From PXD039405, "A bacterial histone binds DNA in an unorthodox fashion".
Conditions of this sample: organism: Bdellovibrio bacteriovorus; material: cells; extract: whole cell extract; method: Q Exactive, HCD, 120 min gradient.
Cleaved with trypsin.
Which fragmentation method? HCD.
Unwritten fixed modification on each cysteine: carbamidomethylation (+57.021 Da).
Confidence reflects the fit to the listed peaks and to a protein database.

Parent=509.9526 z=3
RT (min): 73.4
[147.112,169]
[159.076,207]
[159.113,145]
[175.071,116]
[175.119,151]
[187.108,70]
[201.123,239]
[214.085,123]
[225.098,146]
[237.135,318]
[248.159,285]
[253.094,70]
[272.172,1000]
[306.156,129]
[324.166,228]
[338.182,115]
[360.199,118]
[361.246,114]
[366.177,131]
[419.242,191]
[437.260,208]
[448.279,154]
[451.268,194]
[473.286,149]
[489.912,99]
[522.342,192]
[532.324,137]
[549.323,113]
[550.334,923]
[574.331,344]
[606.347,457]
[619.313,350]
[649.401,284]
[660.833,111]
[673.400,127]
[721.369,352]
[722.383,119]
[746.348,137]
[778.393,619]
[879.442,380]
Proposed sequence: VHSLLVTGDGTSLTK (almost certain)
Mods: none; Calculated monoisotopic mass: 1526.8304 Da; Share of listed intensity explained: 63%; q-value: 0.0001; Source protein: Uncharacterized protein (B9G79_10575, A0A1Z3N978); Residues whose order the peaks leave open: V1-H2
What each peak is: 147.112 y1+, 248.159 y2+, 361.246 y3+, 448.279 y4+, 549.323 y5+, 606.347 y6+, 721.369 y7+, 778.393 y8+, 879.442 y9+, 237.135 b2+, 324.166 b3+, 550.334 b5+, 649.401 b6+, 306.156 b3-H2O+, 419.242 b4-H2O+, 532.324 b5-H2O+, 522.342 a5+, 159.076 TG internal, 201.123 SL internal, 225.098 HS internal, 338.182 HSL internal, 451.268 HSLL internal